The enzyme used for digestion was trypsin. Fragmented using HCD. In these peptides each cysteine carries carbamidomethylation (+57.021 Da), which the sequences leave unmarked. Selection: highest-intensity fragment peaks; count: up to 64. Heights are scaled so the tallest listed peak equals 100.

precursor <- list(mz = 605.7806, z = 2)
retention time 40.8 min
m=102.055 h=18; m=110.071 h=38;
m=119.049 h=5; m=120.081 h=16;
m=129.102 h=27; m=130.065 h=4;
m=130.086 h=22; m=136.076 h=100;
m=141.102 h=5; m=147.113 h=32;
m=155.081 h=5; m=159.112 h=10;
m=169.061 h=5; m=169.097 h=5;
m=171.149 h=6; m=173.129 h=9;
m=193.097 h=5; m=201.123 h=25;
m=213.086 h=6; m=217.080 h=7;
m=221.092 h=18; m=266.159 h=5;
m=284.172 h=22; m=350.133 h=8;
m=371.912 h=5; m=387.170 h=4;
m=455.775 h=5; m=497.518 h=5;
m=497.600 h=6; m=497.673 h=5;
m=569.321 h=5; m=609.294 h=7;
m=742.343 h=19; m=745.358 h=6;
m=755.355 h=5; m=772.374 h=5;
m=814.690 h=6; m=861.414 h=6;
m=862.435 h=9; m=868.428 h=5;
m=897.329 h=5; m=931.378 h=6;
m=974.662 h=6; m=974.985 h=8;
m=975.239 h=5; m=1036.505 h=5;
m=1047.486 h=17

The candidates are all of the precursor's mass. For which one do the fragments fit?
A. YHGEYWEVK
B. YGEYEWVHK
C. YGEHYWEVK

Option B: YGEYEWVHK. Matched b and y ions by option: 2 for A, 7 for B and 5 for C.

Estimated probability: 99%
Annotated peaks:
- 147.113: y1+ +K
- 284.172: y2+ +H
- 569.321: y4+ +WV
- 861.414: y6+ +YE
- 1047.486: y8+ +GE
- 221.092: b2+ +YG
- 350.133: b3+ +E
- 129.102: y1-H2O+
- 130.086: y1-NH3+
- 266.159: y2-H2O+
- 193.097: a2+
- 102.055: immonium E
- 110.071: immonium H
- 136.076: immonium Y